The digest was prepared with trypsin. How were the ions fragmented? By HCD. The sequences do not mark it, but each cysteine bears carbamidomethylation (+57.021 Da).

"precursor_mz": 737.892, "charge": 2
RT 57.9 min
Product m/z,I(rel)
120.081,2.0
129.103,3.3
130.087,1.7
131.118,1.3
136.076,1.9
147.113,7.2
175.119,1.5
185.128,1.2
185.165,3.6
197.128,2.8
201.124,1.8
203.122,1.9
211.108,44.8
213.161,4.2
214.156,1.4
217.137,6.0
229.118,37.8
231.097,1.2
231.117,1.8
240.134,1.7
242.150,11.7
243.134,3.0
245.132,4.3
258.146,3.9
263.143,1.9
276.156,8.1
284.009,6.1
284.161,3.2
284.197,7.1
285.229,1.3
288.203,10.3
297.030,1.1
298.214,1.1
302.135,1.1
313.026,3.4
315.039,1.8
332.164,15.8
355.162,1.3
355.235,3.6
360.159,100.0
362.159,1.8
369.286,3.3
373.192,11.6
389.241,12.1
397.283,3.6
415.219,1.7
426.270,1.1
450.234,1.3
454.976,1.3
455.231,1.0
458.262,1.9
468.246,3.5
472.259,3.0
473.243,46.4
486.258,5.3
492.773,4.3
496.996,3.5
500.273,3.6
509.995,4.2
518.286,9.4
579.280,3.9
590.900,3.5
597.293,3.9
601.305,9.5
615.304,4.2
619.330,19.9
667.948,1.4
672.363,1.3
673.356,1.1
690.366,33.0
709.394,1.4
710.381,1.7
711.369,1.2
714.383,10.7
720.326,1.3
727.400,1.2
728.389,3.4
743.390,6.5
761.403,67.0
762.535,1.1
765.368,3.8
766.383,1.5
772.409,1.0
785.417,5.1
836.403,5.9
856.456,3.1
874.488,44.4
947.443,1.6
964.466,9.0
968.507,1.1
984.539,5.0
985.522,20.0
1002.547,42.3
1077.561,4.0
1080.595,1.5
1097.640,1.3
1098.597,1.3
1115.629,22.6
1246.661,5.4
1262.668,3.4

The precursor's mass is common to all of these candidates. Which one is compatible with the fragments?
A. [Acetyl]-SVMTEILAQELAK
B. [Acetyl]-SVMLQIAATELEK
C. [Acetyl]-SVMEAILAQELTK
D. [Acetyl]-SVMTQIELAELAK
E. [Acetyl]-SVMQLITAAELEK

[Acetyl]-SVMLQIAATELEK, choice B.

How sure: secure
Annotated peaks:
129.103 y1-H2O+
130.087 y1-NH3+
147.113 y1+
185.128 int. IA
201.124 a2+
203.122 int. VM-CO
211.108 b2-H2O+
214.156 int. LQ-CO
217.137 int. ML-CO
229.118 b2+
231.097 int. TE
231.117 int. VM
242.150 int. LQ
243.134 int. EL
245.132 int. ML
258.146 y2-H2O+
276.156 y2+
302.135 int. ATE
332.164 a3+
355.235 int. LQI
360.159 b3+
373.192 int. MLQ
389.241 y3+
415.219 int. ATEL
426.270 int. LQIA
455.231 b4-H2O+
472.259 int. VMLQ
473.243 b4+
492.773 y9-H2O++
500.273 y4-H2O+
518.286 y4+
601.305 b5+
619.330 y5+
672.363 y6-H2O+
690.366 y6+
714.383 b6+
743.390 y7-H2O+
761.403 y7+
785.417 b7+
856.456 b8+
874.488 y8+
984.539 y9-H2O+
985.522 y9-NH3+
1002.547 y9+
1098.597 y10-NH3+
1115.629 y10+
1246.661 y11+